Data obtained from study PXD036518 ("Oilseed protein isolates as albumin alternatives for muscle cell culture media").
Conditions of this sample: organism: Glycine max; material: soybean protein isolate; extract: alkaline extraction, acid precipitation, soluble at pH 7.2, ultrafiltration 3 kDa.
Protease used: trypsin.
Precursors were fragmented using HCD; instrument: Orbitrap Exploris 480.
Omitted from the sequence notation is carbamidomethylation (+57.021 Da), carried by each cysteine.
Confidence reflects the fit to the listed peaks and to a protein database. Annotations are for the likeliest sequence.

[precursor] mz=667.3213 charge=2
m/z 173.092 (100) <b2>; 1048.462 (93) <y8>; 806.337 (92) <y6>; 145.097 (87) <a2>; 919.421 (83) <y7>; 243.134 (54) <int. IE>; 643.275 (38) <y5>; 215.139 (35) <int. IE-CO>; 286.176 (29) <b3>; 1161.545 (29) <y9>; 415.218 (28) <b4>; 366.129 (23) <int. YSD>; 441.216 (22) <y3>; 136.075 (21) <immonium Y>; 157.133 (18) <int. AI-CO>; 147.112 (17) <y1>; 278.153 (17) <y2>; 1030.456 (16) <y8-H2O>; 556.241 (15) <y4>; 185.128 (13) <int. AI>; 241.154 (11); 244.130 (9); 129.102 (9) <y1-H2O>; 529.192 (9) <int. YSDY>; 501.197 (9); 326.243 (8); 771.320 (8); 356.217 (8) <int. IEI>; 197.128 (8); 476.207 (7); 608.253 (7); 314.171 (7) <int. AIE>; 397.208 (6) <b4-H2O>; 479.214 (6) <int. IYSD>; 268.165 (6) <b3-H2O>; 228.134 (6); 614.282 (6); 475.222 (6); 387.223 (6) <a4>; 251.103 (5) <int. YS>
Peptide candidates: {"TAIEIYSDYMK": 0.99}
Modifications: none; Formula: C60H92N12O20S; Mass error: +0.7 ppm; Intensity explained: 91%; Backbone bonds with an ion: 9 of 10; Neutral mass: 1332.628 Da